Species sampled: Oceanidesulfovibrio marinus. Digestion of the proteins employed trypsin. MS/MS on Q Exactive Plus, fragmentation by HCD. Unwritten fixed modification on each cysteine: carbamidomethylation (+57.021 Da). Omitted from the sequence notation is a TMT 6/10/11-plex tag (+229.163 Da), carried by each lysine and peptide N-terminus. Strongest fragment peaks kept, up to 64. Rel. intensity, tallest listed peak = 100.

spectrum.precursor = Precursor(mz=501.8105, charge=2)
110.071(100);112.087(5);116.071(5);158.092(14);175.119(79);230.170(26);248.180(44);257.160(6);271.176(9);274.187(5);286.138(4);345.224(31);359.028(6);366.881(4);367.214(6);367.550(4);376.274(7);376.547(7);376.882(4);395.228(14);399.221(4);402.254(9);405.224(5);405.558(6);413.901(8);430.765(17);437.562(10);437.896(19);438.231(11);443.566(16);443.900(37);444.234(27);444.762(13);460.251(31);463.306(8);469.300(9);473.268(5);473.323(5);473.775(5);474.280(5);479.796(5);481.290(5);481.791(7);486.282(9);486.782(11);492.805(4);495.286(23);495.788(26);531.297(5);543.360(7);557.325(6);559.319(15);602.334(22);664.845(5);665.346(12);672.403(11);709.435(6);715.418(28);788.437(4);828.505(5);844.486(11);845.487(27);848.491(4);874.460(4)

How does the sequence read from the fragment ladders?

With a charge of 2+, the precursor at m/z 501.8105 amounts to 1001.606 Da as a neutral molecule.

In the y series, reading runs from the C-terminus and begins at water plus a proton (19.018):
y1 175.119: +156.101 = R
y(n) 543.360: +368.241 = a gap, not read here
y(n) 672.403: +129.043 = E
MH+ - last y ion: 330.21 = T with the terminal +229.16

b ladder as read from the N-terminus, with a proton (1.007) as the base:
b(n) 531.297: +530.290 = a gap, not read here
b(n) 602.334: +71.037 = A
b(n) 715.418: +113.084 = L/I
b(n) 828.505: +113.087 = L/I
From the last b ion up to MH+ less water: 156.10 = R

Given the precursor mass, the b ion at 531.297 and the y ion at 543.360 break bonds that are 71.04 apart: A

Matched to TEAALIR, 1001.607 Da calc. These steps cannot tell L from I.

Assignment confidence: 99%
Assigned peaks:
| m/z | ion |
|---|---|
| 175.12 | y1 +R |
| 543.36 | y5 |
| 672.40 | y6 +E |
| 531.30 | b3 +TEA |
| 602.33 | b4 +A |
| 715.42 | b5 +L |
| 828.51 | b6 +I |
| 158.09 | y1-NH3 |
| 271.18 | y2-NH3 |
| 492.81 | precursor-H2O²⁺ |
| 112.09 | immonium R-NH3 |
| 230.17 | intact tag |